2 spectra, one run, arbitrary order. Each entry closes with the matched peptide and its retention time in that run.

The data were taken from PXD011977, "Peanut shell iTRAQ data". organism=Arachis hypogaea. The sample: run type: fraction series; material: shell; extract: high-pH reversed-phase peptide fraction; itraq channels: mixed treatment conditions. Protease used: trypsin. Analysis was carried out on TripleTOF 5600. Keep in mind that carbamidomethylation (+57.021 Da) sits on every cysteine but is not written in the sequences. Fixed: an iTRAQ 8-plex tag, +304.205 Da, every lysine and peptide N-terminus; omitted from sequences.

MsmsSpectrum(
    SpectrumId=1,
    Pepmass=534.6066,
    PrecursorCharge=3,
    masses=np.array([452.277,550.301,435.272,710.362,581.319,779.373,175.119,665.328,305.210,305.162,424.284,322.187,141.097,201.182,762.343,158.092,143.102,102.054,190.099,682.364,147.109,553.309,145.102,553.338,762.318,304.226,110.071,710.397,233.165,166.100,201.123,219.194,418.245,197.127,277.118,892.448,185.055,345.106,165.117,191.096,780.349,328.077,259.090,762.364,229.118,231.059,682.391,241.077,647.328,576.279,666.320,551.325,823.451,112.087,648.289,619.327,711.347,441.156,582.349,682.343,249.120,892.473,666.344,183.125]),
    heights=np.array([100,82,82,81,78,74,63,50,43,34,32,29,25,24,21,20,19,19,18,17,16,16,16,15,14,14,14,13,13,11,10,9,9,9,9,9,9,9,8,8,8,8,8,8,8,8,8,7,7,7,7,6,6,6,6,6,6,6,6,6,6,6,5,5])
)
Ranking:
- FEELNN(deam)DLFR (99%)
Ion assignments:
y1 +R: 175.119
y2 +F: 322.187
y3 +L: 435.272
y4 +D: 550.301
y5 +N(deam): 665.328
y6 +N: 779.373
y7 +L: 892.448
b1 +F: 452.277
b2 +E: 581.319
b3 +E: 710.362
b4 +L: 823.451
y1-NH3: 158.092
y2-NH3: 305.162
y3-NH3: 418.245
y5-NH3: 648.289
y6-NH3: 762.343
a1: 424.284
a2: 553.338
a3: 682.364
internal-DL-CO: 201.123
internal-DL: 229.118
internal-N(deam)D: 231.059
internal-EE: 259.090
internal-NN(deam)D: 345.106
Imm-E: 102.054
Imm-R-NH3: 112.087
tag ion: 305.210
Elution time: 36.6 minutes

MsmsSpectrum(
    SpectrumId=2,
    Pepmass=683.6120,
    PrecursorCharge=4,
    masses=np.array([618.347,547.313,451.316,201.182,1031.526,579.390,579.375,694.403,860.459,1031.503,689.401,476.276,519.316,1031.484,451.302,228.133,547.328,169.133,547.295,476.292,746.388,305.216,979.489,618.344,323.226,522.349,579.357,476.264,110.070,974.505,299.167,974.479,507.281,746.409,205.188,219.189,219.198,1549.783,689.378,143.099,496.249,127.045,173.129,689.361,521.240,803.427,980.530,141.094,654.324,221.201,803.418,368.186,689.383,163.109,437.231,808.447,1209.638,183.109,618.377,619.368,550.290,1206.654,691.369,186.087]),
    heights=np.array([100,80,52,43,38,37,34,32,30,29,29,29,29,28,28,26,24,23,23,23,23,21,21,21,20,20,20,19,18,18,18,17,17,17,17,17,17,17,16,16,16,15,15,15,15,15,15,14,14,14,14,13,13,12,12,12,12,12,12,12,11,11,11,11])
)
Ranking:
- GGGAAAGGGGGGPVAVQVQGNNN(deam)GAK (98%)
Ion assignments:
y1 +K: 451.316
y2 +A: 522.349
y3 +G: 579.375
y4 +N(deam): 694.403
y5 +N: 808.447
y9: 1206.654
b3 +GGG: 476.276
b4 +A: 547.313
b5 +A: 618.347
b6 +A: 689.383
b7 +G: 746.409
b8 +G: 803.427
b9 +G: 860.459
b11 +GG: 974.505
b12 +G: 1031.526
b14-H2O: 1209.638
a4: 519.316
internal-GGA: 186.087
Elution time: 8.2 minutes